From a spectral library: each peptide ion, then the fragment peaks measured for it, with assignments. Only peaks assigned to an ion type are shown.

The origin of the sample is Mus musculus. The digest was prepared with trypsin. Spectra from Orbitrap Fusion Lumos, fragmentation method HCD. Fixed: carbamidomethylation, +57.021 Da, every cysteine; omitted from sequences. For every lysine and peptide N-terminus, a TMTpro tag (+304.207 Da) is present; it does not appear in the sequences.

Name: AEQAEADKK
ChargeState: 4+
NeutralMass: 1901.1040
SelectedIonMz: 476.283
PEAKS
505.295 | 999 (b2);
376.252 | 843 (b1);
633.355 | 743 (b3);
535.348 | 697 (y4++);
451.321 | 441 (y1);
499.830 | 392 (y3++);
305.215 | 348 (whole tag);
442.316 | 312 (y2++);
599.870 | 309 (y5++);
704.392 | 276 (b4);
102.055 | 229 (imm. E);
635.389 | 185 (y6++);
101.071 | 142 (imm. Q);
590.865 | 130 (y5-H2O++);
201.087 | 109 (AE internal);
605.360 | 108 (a3);
348.257 | 106 (a1);
240.098 | 70 (EQ-H2O internal);
173.092 | 63 (AE-CO internal);
687.365 | 62 (b4-NH3);
183.077 | 61 (AE-H2O internal);
676.397 | 50 (a4);
833.435 | 43 (b5);
548.337 | 40 (DK internal);
619.375 | 37 (ADK internal);
616.328 | 35 (b3-NH3);
258.109 | 34 (EQ internal);
615.343 | 31 (b3-H2O);
816.408 | 29 (b5-NH3);
187.072 | 25 (AD internal);
159.077 | 20 (AD-CO internal);
686.379 | 18 (b4-H2O);
748.419 | 17 (EADK internal)
Confidence in the match: 99%

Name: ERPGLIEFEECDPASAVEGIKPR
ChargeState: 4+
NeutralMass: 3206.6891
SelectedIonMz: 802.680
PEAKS
890.431 | 999 (b12++);
714.928 | 765 (y11++);
688.382 | 237 (b9++);
437.793 | 207 (y5++);
752.906 | 175 (b10++);
1003.624 | 169 (y6);
272.172 | 151 (y2);
623.858 | 128 (b8++);
550.324 | 128 (b7++);
874.578 | 125 (y5);
1102.693 | 105 (y7);
1260.757 | 100 (y9);
832.918 | 86 (b11++);
852.455 | 81 (y13++);
798.425 | 76 (precursor-NH3++++);
1008.987 | 75 (b15-H2O++);
1044.501 | 72 (b16-H2O++);
1779.855 | 72 (b12);
840.492 | 66 (b5-NH3);
630.883 | 66 (y9++);
169.097 | 64 (PA internal);
916.982 | 60 (y14++);
1428.847 | 58 (y11);
798.177 | 56 (precursor-H2O++++);
1099.642 | 55 (b7);
704.475 | 54 (y3);
974.477 | 53 (b14++);
256.129 | 53 (PAS internal);
1173.727 | 52 (y8);
1017.991 | 51 (b15++);
727.404 | 51 (b4-NH3);
305.216 | 46 (whole tag);
1053.515 | 44 (b16++);
120.081 | 43 (imm. F);
485.802 | 41 (b6++);
772.442 | 41 (y12++);
881.425 | 40 (b12-H2O++);
434.257 | 39 (b1);
732.460 | 39 (EGIK internal);
238.119 | 38 (PAS-H2O internal);
953.576 | 38 (b6-NH3);
938.956 | 38 (b13++);
587.367 | 37 (y8++);
327.166 | 37 (PASA internal);
1167.568 | 36 (b18++);
981.500 | 36 (y15++);
1082.620 | 33 (b7-NH3);
1119.559 | 33 (y17++);
551.850 | 32 (y7++);
141.102 | 32 (PA-CO internal);
925.482 | 32 (y22+++);
603.418 | 30 (GIK internal);
666.401 | 30 (y10++);
573.330 | 30 (b2-NH3)
Confidence in the match: 99%

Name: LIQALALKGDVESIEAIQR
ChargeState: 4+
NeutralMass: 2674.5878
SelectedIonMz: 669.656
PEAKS
730.480 | 999 (b4);
418.299 | 489 (b1);
531.383 | 455 (b2);
659.442 | 439 (b3);
945.501 | 350 (y8);
616.342 | 299 (y5);
816.457 | 279 (y7);
1216.619 | 276 (y11);
305.215 | 244 (whole tag);
917.023 | 233 (y14++);
487.299 | 222 (y4);
1044.567 | 216 (y9);
824.964 | 198 (y12++);
914.599 | 175 (b6);
175.119 | 171 (y1);
881.508 | 160 (y13++);
617.432 | 141 (ALK internal);
843.563 | 131 (b5);
729.424 | 130 (y6);
101.071 | 129 (imm. Q);
605.359 | 129 (KGD internal);
718.444 | 113 (LKGD internal);
303.178 | 79 (y2);
546.395 | 77 (LK internal);
965.585 | 70 (b13-NH3++);
816.529 | 59 (b10++);
390.303 | 56 (a1);
157.134 | 55 (AL-CO internal);
1159.596 | 55 (y10);
416.261 | 53 (y3);
185.129 | 51 (AL internal);
759.009 | 48 (b9++);
866.056 | 46 (b11++);
1009.589 | 46 (y16++ 13C);
286.153 | 45 (y2-NH3);
973.571 | 42 (y15++);
603.413 | 37 (LKG internal);
598.333 | 37 (y5-H2O);
242.150 | 36 (IQ internal);
798.446 | 35 (y7-H2O);
503.389 | 34 (a2);
702.484 | 33 (a4);
1009.087 | 32 (y16++);
965.086 | 32 (b13-H2O++);
674.453 | 31 (ALKG internal)
Confidence in the match: 99%

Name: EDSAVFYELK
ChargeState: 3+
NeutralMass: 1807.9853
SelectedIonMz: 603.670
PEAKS
806.422 | 999 (b5);
451.320 | 921 (y1);
707.354 | 895 (b4);
120.081 | 708 (imm. F);
564.404 | 619 (y2);
136.076 | 595 (imm. Y);
953.490 | 456 (b6);
693.447 | 302 (y3);
283.144 | 185 (FY-CO internal);
636.317 | 160 (b3);
856.511 | 158 (y4);
293.113 | 135 (YE internal);
778.427 | 106 (a5);
549.284 | 104 (b2);
305.215 | 96 (whole tag);
265.118 | 92 (YE-CO internal);
679.359 | 86 (a4);
102.055 | 84 (imm. E);
675.439 | 77 (y3-H2O);
689.342 | 74 (b4-H2O);
311.140 | 73 (FY internal);
618.305 | 66 (b3-H2O);
925.494 | 60 (a6);
1003.578 | 53 (y5);
434.257 | 42 (b1);
440.182 | 40 (FYE internal);
1116.554 | 30 (b7);
1245.589 | 19 (b8);
282.706 | 18 (y2++);
247.144 | 16 (VF internal)
Confidence in the match: 99%